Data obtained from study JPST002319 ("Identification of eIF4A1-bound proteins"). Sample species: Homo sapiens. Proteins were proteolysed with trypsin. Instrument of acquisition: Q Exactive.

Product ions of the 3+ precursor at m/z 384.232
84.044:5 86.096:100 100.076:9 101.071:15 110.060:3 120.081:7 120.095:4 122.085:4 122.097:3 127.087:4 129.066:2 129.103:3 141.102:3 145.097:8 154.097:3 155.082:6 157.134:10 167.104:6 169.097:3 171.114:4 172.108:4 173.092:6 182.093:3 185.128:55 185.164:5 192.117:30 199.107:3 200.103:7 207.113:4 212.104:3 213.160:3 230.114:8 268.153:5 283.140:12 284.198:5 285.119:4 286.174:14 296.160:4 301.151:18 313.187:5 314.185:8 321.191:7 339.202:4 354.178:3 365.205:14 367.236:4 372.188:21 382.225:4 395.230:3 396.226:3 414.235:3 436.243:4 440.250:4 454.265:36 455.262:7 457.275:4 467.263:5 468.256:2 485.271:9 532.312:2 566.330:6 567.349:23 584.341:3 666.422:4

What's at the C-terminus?
Arginine, symbol R.

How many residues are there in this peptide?
A total of 11 residues.

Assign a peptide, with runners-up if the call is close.
ATQALVLAPTR(+10.01)
Conf.: 99%
Could also be: none in contention

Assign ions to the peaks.
imm. Q-NH3 at 84.044, imm. L/I at 86.096, imm. Q at 101.071, internal AP-CO at 141.102, a2 at 145.097, b2-H2O at 155.082, internal AP at 169.097, internal PT-CO at 171.114, internal QA-CO at 172.108, b2 at 173.092, y1 at 185.128, internal LV-CO at 185.164, y3 2+ at 192.117, internal PT at 199.107, internal QA at 200.103, internal TQ-H2O at 212.104, internal LV at 213.160, internal TQ at 230.114, b3-H2O at 283.140, internal ALV at 284.198, y2 at 286.174, b3 at 301.151, internal QAL at 313.187, b4-H2O at 354.178, b4 at 372.188, internal TQAL at 414.235, y4 at 454.265, a5 at 457.275, b5-H2O at 467.263, b5 at 485.271, b6-H2O at 566.330, y5 at 567.349, b6 at 584.341, y6 at 666.422

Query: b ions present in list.
b2, b3, b4, b5 and b6.

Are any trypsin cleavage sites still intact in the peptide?
No site was missed.